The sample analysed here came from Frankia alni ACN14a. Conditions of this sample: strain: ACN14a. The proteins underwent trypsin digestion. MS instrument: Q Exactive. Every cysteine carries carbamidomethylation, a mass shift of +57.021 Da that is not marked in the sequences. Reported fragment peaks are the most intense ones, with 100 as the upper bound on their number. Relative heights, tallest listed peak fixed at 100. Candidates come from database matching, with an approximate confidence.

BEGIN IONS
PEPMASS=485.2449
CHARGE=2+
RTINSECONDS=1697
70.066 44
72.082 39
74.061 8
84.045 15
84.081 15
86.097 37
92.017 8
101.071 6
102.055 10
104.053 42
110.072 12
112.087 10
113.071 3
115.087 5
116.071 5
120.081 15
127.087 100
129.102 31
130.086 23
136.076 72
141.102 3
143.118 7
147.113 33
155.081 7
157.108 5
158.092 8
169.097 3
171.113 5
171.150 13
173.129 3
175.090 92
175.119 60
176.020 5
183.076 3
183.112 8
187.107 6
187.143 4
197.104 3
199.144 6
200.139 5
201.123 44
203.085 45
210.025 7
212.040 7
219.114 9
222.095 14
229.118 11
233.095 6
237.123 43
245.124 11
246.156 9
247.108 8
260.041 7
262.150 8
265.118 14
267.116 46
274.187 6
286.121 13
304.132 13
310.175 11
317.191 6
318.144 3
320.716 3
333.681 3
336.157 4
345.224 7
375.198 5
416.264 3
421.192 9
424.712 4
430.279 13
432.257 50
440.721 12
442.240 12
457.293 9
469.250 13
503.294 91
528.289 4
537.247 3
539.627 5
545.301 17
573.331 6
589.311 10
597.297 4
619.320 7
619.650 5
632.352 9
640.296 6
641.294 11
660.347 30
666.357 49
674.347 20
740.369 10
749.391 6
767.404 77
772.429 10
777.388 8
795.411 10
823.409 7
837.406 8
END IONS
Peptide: AMTYAGISR (99%)
Modifications: none; Monoisotopic mass: 968.4750 Da; Mass error: +0.3 ppm; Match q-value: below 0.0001; Protein: Acyl-CoA dehydrogenase (FRAAL3418, Q0RK96); Residues: 300-308
Fragment matches:
mz,ion
74.061,immonium T
86.097,immonium L/I
104.053,immonium M
112.087,immonium R-NH3
136.076,immonium Y
143.118,internal GI-CO
157.108,y1-H2O
158.092,y1-NH3
171.113,internal GI
173.129,internal IS-CO
175.090,a2
175.119,y1
183.112,internal IS-H2O
201.123,internal IS
203.085,b2
233.095,internal MT
237.123,internal TY-CO
245.124,y2-NH3
247.108,internal TY-H2O
262.150,y2
265.118,internal TY
286.121,b3-H2O
304.132,b3
318.144,internal TYA-H2O
333.681,y6++
336.157,internal TYA
375.198,y7-H2O++
432.257,y4
440.721,y8-H2O++
503.294,y5
666.357,y6
749.391,y7-H2O
767.404,y7